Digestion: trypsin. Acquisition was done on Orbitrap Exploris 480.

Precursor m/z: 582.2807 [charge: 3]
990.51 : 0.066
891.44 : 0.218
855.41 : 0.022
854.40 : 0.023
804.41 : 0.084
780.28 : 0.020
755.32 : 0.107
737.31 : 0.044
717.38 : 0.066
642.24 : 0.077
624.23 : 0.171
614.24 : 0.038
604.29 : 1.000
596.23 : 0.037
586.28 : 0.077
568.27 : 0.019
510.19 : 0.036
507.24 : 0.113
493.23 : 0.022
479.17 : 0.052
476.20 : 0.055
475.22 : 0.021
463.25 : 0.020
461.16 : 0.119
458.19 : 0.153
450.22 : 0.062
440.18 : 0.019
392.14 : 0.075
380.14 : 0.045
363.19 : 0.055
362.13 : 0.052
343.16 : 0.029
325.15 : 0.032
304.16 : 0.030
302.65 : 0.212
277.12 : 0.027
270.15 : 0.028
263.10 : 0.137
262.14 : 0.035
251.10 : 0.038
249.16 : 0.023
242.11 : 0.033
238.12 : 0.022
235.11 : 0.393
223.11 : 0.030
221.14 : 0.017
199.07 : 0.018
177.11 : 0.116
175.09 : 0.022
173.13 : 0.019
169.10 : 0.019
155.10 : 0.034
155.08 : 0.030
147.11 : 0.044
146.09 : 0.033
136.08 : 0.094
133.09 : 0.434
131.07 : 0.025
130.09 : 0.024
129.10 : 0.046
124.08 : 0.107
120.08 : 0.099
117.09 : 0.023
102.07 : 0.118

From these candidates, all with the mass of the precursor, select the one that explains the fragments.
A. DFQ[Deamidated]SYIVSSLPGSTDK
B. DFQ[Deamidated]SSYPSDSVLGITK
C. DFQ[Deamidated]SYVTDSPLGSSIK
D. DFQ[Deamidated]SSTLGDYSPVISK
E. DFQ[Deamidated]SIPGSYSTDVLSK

Candidate A. b and y ions that find a matching peak: 17 for A, 4 for B, 5 for C, 4 for D and 4 for E.

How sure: confident
Interpreted peaks:
| m/z | ion |
|---|---|
| 147.11 | y1 |
| 262.14 | y2 |
| 363.19 | y3 |
| 450.22 | y4 |
| 507.24 | y5 |
| 604.29 | y6 |
| 302.65 | y6^2+ |
| 717.38 | y7 |
| 804.41 | y8 |
| 891.44 | y9 |
| 990.51 | y10 |
| 263.10 | b2 |
| 392.14 | b3 |
| 479.17 | b4 |
| 642.24 | b5 |
| 755.32 | b6 |
| 854.40 | b7 |
| 129.10 | y1-H2O |
| 130.09 | y1-NH3 |
| 586.28 | y6-H2O |
| 461.16 | b4-H2O |
| 624.23 | b5-H2O |
| 737.31 | b6-H2O |
| 235.11 | a2 |
| 614.24 | a5 |
| 155.08 | int PG |
| 223.11 | int SY-CO |
| 242.11 | int PGS |
| 251.10 | int SY |
| 277.12 | int FQ[Deamidated] |
| 343.16 | int PGST |
| 362.13 | int Q[Deamidated]SY-H2O |
| 380.14 | int Q[Deamidated]SY |
| 458.19 | int PGSTD |
| 463.25 | int SYIV |
| 493.23 | int Q[Deamidated]SYI |
| 120.08 | immonium F |
| 136.08 | immonium Y |